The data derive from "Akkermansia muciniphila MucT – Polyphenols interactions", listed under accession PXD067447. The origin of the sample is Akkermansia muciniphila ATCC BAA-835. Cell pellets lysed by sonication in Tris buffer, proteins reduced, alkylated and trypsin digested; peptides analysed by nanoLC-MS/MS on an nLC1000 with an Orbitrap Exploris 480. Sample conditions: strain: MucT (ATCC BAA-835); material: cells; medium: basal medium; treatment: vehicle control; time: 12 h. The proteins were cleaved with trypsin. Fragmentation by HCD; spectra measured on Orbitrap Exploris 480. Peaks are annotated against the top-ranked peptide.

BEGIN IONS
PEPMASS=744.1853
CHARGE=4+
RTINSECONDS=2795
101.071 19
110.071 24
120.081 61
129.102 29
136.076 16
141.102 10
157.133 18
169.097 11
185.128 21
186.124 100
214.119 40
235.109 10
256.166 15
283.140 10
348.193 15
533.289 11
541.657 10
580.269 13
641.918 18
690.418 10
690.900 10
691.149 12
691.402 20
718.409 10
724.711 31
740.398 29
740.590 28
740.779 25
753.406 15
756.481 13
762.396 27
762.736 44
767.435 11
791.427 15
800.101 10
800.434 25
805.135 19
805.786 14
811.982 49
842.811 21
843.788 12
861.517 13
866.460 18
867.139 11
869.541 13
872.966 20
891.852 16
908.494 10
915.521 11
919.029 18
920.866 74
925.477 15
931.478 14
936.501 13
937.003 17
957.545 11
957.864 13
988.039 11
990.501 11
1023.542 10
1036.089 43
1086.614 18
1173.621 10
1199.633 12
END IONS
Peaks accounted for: [(101.07, "immonium Q"), (110.07, "immonium H"), (120.08, "immonium F"), (129.10, "y1-H2O+"), (157.13, "internal LA-CO"), (185.13, "internal LA"), (186.12, "a2+"), (214.12, "b2+"), (235.11, "internal SF"), (283.14, "b3-H2O+"), (348.19, "internal SFI"), (541.66, "y15+++"), (641.92, "y12++"), (690.42, "y13-H2O++"), (690.90, "y25++++"), (691.15, "y25++++ iso1"), (691.40, "y25++++ iso2"), (767.44, "y21+++"), (805.14, "y22+++"), (811.98, "y15++"), (861.52, "y16++"), (891.85, "y24+++"), (919.03, "y17++"), (920.87, "y25+++"), (1036.09, "y19++"), (1086.61, "y20++")]
Match: NVSFILKTPHDVPQDILSRLAILANAK
Chance of being right: 90%
Modified residues: none | Explained intensity: 53% | Bond coverage: 10 of 26 | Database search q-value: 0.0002 | Protein's organism: Akkermansia muciniphila | Observed mass: 2972.712 Da